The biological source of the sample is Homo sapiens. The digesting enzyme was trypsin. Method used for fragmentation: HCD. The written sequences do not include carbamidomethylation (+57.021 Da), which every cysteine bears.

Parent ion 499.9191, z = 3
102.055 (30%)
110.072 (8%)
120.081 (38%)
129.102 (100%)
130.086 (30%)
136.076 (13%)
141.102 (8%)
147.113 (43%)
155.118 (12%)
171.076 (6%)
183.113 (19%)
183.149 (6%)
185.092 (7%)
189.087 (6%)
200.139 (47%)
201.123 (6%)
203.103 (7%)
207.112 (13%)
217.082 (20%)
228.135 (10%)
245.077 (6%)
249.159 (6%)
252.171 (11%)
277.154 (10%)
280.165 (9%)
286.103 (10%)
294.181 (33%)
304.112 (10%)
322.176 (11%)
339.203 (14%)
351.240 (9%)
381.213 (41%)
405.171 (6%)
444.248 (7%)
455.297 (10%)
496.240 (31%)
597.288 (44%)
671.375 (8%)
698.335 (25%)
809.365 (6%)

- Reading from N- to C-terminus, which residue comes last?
  Lysine, written K.

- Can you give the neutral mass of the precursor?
  1496.735 Da, obtained as 3 × (m/z − 1.00728).

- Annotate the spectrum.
  147.113 -> y1+ +K, 294.181 -> y2+ +F, 381.213 -> y3+ +S, 496.240 -> y4+ +D, 597.288 -> y5+ +T, 698.335 -> y6+ +T, 228.135 -> b2+ +NL, 455.297 -> b4+ +KV, 671.375 -> b6+ +TD, 129.102 -> y1-H2O+, 130.086 -> y1-NH3+, 277.154 -> y2-NH3+, 809.365 -> y7-H2O+, 339.203 -> b3-NH3+, 200.139 -> a2+, 183.113 -> int VT-H2O, 185.092 -> int TT-H2O, 189.087 -> int TD-CO, 201.123 -> int VT, 203.103 -> int TT, 217.082 -> int TD, 245.077 -> int DE, 286.103 -> int TDS-H2O, 304.112 -> int TDS, 444.248 -> int KVTD, 102.055 -> E immonium, 120.081 -> F immonium

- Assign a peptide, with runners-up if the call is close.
  NLKVTDETTDSFK
Assignment confidence: very high, 99%
Other possibilities: -